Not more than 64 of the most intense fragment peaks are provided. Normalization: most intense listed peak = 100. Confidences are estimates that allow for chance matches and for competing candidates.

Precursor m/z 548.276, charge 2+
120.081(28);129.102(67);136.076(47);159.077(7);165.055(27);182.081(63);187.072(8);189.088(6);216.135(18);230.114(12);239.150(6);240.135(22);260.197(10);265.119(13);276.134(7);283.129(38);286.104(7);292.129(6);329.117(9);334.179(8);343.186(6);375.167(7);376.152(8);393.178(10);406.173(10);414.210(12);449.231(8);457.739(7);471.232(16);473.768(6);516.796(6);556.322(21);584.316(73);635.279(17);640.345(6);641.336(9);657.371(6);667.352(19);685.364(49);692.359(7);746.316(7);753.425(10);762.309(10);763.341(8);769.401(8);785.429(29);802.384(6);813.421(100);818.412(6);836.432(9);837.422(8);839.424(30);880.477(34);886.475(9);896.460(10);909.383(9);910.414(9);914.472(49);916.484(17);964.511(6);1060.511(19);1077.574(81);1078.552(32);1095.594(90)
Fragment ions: 182.08 is y1 +Y, 283.13 is y2 +T, 414.21 is b3 +RQE, 471.23 is b4 +G, 584.32 is b5 +L, 685.36 is b6 +T, 343.19 is b6^2, 813.42 is b7 +Q, 914.47 is b8 +T, 457.74 is b8^2, 265.12 is y2-18, 393.18 is y3-18, 667.35 is b6-18, 334.18 is b6-18^2, 896.46 is b8-18, 556.32 is a5, 657.37 is a6, 785.43 is a7, 886.48 is a8, 159.08 is int. EG-28, 187.07 is int. EG, 230.11 is int. TQ, 136.08 is imm. Y
Likeliest peptide: RQEGLTQTY - 99%
Modifications: none
Elemental formula: C46H74N14O17
Calculated mass: 1094.5356 Da
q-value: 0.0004
Species: Homo sapiens

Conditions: Sample: Homo sapiens. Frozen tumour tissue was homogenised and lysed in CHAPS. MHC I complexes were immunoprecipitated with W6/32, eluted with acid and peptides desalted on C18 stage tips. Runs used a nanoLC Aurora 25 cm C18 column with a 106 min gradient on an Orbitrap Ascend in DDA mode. Protease: none. The spectra were recorded on Orbitrap Ascend.